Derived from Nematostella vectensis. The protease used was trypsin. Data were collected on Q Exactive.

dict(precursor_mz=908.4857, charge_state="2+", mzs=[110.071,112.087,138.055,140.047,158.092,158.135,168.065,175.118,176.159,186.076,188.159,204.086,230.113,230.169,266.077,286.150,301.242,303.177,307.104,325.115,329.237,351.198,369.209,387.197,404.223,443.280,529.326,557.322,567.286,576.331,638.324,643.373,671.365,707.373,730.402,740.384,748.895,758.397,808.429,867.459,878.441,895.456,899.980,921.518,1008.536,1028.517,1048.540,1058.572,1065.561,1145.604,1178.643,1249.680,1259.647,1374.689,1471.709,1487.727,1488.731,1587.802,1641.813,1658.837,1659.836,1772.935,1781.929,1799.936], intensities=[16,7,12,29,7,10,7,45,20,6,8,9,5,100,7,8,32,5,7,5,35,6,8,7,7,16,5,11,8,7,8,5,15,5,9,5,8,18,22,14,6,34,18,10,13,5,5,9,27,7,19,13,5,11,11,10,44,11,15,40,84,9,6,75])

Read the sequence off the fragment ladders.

Precursor (2+) at m/z 908.4857: neutral mass 1814.957 Da.

y ladder from the C-terminus, baseline water + proton = 19.018:
y1 175.118: +156.100 = R
y2 303.177: +128.059 = Q
y3 404.223: +101.046 = T
y4 567.286: +163.063 = Y
y5 638.324: +71.038 = A
y7 808.429: +170.105 = a gap consistent with A + V, or G + L/I
y8 921.518: +113.089 = L/I
y9 1058.572: +137.054 = H
y10 1145.604: +87.032 = S
y11 1259.647: +114.043 = N
y13 1487.727: +228.080 = a gap consistent with M + P, or N + N
Taking the last y ion from MH+ leaves 328.24 = V with the terminal +229.16

b series read N-terminus first; origin at a proton (1.007):
b1 329.237: +328.230 = V with the terminal +229.16
b2 443.280: +114.043 = N
b3 557.322: +114.042 = N
b4 671.365: +114.043 = N
b5 758.397: +87.032 = S
b6 895.456: +137.059 = H
b7 1008.536: +113.080 = L/I
b8 1065.561: +57.025 = G
b9 1178.643: +113.082 = L/I
b10 1249.680: +71.037 = A

The spectrum matches (tmt)-VNNNSHLGLAYTQR, whose calculated mass is 1814.959 Da. Note that the steps do not separate L from I.

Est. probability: 0.99
Annotation: y1 +R = 175.118, y2 +Q = 303.177, y3 +T = 404.223, y4 +Y = 567.286, y5 +A = 638.324, y7 +GL = 808.429, y8 +L = 921.518, y9 +H = 1058.572, y10 +S = 1145.604, y11 +N = 1259.647, y13 +NN = 1487.727, b1 +(tmt)-V = 329.237, b2 +N = 443.280, b3 +N = 557.322, b4 +N = 671.365, b5 +S = 758.397, b6 +H = 895.456, b7 +L = 1008.536, b8 +G = 1065.561, b9 +L = 1178.643, b10 +A = 1249.680, y1-NH3 = 158.092, y2-NH3 = 286.150, y3-NH3 = 387.197, b5-H2O = 740.384, b8-NH3 = 1048.540, a1 = 301.242, a3 = 529.326, a4 = 643.373, a5 = 730.402, a6 = 867.459, int. TQ = 230.113, imm. H = 110.071, imm. R-NH3 = 112.087, whole tag = 230.169